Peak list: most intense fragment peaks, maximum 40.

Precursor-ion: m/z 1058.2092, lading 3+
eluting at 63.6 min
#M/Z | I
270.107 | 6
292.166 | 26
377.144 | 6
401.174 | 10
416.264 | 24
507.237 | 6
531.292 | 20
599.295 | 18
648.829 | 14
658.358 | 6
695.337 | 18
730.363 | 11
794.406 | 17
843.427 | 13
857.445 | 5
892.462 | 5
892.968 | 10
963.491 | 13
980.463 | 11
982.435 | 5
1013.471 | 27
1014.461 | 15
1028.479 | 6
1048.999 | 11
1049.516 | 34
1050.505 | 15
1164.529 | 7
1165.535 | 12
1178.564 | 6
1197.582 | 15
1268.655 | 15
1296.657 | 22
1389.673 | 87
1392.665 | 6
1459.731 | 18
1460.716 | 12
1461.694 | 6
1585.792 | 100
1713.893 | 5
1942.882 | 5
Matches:
1) ERDKGASPGDIAVYKPVPNSQGFLDDLQR 90%
Error: +3.4 ppm; Backbone bonds with an ion: 11 of 28; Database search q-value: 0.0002; Protein match: Vitellogenin domain-containing protein (DPMN_192633, A0A9D4BFA6); Protein positions: 100-128; Protein's organism: Dreissena polymorpha; Neutral mass: 3171.606 Da; Residues whose order the peaks leave open: E1-D3, K4-D10, I11-A12, P16-V17, P18-N19, S20-Q21, G22-D25, L27-R29
Matched peaks: y14+ = 1585.792; y12+ = 1389.673; b10+ = 1013.471; internal YK = 292.166; y3+ = 416.264; b13+ = 1296.657; y4+ = 531.292; b14+ = 1459.731; y12++ = 695.337; b12++ = 599.295; b15++ = 794.406; b12+ = 1197.582; a13+ = 1268.655; b13++ = 648.829; y8+ = 963.491; b14++ = 730.363; b17++ isotope = 892.968; b3+ = 401.174; b10++ = 507.237; internal PGD = 270.107; y10+ = 1178.564; y15+ = 1713.893; y15++ = 857.445; b17++ = 892.462

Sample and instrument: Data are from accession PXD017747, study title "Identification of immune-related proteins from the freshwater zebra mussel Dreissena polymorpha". Sampled organism(s): Dreissena polymorpha. The peptides result from digestion with trypsin. The mass spectrometer was Q Exactive HF.